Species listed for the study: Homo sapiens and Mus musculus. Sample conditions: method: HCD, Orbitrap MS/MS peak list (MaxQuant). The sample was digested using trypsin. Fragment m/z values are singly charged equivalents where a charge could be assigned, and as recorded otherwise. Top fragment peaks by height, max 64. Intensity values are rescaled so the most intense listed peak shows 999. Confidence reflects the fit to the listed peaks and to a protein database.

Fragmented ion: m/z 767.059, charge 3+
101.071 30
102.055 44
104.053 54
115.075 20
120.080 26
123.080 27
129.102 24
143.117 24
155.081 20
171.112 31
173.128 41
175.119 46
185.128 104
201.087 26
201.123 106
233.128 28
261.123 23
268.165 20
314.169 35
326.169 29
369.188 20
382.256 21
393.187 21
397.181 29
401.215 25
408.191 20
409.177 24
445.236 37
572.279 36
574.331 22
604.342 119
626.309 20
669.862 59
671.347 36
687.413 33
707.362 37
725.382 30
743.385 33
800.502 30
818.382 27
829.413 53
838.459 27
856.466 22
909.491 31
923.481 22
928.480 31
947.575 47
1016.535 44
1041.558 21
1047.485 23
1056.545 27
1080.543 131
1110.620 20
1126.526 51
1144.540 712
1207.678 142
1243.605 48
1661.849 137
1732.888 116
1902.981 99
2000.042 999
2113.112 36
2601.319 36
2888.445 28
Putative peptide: ETLAQTVLAEVPTQM[Oxidation]VSYFR 90%
PTMs: oxidation on M15
Molecular formula: C102H163N25O33S
Calculated mass: 2298.1566 Da
Explained intensity: 35%
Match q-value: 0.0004
Measured neutral mass: 2298.155 Da
Assigned peaks: 101.07 immonium Q, 102.06 a1, 104.05 immonium M, 120.08 immonium F, 175.12 y1, 314.17 internal LAE, 326.17 b3-H2O, 572.28 y4, 626.31 b6-H2O, 671.35 y5, 725.38 b7-H2O, 743.39 b7, 818.38 y6, 838.46 b8-H2O, 856.47 b8, 909.49 b9-H2O, 1047.49 y8, 1056.55 b10, 1080.54 y9-CH4SO, 1126.53 y9-H2O, 1144.54 y9, 1243.61 y10